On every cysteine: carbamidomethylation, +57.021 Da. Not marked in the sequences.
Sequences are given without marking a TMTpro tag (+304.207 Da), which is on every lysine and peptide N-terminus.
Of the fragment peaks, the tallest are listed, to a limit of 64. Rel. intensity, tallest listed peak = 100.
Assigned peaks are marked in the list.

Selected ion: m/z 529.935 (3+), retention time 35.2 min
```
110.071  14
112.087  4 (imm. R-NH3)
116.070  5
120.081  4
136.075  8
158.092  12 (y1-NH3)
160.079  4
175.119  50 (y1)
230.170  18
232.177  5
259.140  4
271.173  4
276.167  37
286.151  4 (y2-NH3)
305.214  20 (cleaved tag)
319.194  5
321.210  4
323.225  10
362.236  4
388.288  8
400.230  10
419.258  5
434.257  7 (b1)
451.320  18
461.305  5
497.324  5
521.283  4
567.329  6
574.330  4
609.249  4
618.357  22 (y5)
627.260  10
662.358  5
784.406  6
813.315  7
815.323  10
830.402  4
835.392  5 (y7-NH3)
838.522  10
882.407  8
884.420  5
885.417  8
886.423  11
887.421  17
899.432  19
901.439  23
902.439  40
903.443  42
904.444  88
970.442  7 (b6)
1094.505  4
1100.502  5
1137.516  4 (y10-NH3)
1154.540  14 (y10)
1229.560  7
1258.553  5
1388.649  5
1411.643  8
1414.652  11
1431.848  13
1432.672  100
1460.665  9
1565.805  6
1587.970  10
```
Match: ESQSPDTTIQR and a sodium ion in place of a proton (+21.982 Da), position not fixed by the fragments
Match confidence: 40%
Also possible: n/a
Precursor neutral mass: 1586.783 Da

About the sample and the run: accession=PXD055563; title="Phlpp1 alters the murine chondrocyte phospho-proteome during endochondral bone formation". Biological source: Mus musculus. Sample details: material: chondrocytes; extract: total protein (unenriched); fraction: 09. Digest: trypsin. The instrument in this experiment was Orbitrap Fusion Lumos.